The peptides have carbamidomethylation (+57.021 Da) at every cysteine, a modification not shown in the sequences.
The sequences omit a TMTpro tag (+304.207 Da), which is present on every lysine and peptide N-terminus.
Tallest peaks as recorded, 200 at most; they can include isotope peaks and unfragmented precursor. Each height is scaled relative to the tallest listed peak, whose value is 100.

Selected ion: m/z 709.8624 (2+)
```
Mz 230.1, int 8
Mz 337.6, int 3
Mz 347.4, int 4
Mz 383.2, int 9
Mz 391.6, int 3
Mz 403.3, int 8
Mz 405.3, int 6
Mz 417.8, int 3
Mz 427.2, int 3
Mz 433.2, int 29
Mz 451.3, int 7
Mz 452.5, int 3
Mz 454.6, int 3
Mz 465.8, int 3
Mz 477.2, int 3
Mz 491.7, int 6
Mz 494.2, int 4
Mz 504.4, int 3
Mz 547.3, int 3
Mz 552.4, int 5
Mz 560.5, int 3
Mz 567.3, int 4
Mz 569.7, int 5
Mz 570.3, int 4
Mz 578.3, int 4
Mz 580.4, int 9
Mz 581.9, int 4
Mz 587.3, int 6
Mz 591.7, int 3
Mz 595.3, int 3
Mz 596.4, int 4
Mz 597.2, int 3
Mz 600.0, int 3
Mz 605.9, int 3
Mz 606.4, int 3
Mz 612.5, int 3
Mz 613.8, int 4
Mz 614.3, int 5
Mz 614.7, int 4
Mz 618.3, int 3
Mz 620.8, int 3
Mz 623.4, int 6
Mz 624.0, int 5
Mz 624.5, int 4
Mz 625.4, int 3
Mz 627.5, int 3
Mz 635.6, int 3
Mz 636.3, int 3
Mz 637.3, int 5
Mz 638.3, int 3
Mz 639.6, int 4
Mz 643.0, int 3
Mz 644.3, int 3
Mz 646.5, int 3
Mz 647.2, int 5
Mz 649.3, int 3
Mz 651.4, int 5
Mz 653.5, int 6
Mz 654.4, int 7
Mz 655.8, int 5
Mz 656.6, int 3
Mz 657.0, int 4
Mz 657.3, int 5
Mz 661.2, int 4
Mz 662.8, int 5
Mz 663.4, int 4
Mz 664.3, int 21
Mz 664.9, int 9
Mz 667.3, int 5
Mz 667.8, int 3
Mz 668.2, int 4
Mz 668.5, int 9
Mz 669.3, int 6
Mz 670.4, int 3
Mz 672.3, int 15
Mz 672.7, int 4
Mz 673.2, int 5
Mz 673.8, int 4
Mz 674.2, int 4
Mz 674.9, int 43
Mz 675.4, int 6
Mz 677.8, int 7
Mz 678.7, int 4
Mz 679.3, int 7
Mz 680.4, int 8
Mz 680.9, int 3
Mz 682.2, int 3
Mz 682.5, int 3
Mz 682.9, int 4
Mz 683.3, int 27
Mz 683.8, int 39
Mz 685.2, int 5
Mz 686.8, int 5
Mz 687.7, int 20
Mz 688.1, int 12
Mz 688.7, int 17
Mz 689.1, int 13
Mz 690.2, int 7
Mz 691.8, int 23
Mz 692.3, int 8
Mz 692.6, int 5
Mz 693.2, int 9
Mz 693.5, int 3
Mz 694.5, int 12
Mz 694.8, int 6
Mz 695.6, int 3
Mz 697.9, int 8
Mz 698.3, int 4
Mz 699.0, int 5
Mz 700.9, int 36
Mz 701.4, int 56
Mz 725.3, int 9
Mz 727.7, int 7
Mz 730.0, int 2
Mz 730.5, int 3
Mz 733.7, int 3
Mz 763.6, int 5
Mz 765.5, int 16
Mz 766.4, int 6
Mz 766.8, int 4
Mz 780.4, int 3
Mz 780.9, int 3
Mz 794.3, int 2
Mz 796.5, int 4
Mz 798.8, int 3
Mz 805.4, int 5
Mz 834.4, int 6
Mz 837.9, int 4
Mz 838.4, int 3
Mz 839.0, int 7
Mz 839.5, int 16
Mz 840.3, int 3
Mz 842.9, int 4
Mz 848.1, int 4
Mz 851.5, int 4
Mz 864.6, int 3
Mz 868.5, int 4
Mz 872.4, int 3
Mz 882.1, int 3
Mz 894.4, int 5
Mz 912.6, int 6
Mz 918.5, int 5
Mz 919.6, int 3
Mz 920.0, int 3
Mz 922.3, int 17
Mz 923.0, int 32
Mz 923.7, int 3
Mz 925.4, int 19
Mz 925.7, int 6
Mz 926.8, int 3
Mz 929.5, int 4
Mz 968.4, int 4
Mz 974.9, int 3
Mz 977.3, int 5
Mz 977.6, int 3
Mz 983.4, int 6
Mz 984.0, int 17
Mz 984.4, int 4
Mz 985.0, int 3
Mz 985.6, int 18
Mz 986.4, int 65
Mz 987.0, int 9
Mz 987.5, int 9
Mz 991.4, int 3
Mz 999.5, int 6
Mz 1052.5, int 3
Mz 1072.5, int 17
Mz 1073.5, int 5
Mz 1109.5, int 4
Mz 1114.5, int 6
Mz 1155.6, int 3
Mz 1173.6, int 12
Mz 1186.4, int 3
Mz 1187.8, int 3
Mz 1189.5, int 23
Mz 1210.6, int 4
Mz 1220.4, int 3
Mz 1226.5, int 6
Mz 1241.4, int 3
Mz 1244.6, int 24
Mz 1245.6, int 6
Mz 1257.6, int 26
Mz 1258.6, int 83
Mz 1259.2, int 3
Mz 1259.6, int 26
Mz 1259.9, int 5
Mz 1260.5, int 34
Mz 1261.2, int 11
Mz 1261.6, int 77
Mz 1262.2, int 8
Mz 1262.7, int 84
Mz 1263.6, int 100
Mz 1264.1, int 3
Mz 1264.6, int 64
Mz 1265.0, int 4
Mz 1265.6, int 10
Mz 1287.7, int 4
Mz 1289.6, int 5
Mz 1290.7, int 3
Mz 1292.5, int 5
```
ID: QFNACFTAR
Reliability: very strong, 99%
Modified residues: only the fixed ones
Theoretical neutral mass: 1417.7097 Da
Precursor mass error: +0.4 ppm
Backbone bonds with an ion: 8 of 8
Protein: NUDIX hydrolase (KY5_3965c, A0A291QBZ0)
Position in protein: 99-107
Precursor neutral mass: 1417.710 Da
Order not shown by the fragments: none
Fragment assignments:
- 986.4: y8
- 700.9: prec-18^2+
- 433.2: b1
- 1244.6: b8
- 925.4: b5
- 1072.5: b6
- 765.5: b4
- 839.5: y7
- 1173.6: b7
- 694.5: b3
- 725.3: y6
- 580.4: b2
- 766.4: b4 M+1
- 405.3: a1
- 1245.6: b8 M+1
- 1073.5: b6 M+1
- 840.3: y7 M+1

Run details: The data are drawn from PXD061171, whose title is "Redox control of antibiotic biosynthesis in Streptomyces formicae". Taxon: Streptomyces formicae. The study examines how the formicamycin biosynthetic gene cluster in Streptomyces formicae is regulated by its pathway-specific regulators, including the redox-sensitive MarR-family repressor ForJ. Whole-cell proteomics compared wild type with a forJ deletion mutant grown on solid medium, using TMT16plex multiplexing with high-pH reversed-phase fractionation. Experimental condition: material: whole-cell biomass; medium: SFM agar; time: 5 days growth. Digest: trypsin. Spectra from Orbitrap Eclipse, fragmentation method CID. Fragment m/z values are accurate only to about 0.5.